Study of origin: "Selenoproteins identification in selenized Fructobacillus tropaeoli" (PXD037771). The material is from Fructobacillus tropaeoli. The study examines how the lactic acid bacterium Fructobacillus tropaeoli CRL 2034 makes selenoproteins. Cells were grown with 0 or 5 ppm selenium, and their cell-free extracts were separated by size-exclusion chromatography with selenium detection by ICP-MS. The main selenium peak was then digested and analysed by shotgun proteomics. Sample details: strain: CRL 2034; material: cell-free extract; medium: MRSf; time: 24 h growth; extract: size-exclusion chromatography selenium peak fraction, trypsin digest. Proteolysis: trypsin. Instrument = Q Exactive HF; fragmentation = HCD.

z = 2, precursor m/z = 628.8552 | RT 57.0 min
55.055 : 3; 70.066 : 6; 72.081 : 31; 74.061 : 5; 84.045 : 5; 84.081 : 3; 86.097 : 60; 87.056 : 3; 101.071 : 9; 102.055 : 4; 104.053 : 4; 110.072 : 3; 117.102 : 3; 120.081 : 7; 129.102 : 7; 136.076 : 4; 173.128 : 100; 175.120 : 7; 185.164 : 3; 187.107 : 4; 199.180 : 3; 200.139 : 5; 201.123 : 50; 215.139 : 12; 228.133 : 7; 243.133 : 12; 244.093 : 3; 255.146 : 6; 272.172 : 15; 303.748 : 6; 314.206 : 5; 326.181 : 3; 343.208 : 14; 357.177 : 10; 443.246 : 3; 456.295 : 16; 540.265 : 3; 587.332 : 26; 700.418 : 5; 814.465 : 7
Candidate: TVLENIMLAPR
Est. probability: 0.99
Modified residues: none
Chemical formula: C55H97N15O16S
Precursor error: +0.0 ppm
Matched intensity: 89%
Cleavages seen: 9 of 10
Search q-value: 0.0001
Source protein: ATPase component (GlnQ) (FTRO_0041730, A0A3F3HF74)
Protein positions: 95-105
Taxon: Fructobacillus tropaeoli
Measured neutral mass: 1255.696 Da
Stretches of unproven order: T1-V2
Marked peaks:
  175.120 y1
  272.172 y2
  343.208 y3
  456.295 y4
  587.332 y5
  700.418 y6
  814.465 y7
  201.123 b2
  314.206 b3
  443.246 b4
  255.146 y2-NH3
  326.181 y3-NH3
  540.265 b5-NH3
  74.061 a1
  173.128 a2
  200.139 int. NI-CO
  215.139 int. LE-CO
  228.133 int. NI
  243.133 int. LE
  244.093 int. EN
  357.177 int. LEN
  70.066 imm(P)
  72.081 imm(V)
  84.045 imm(E-H2O)
  86.097 imm(L/I)
  87.056 imm(N)
  102.055 imm(E)
  104.053 imm(M)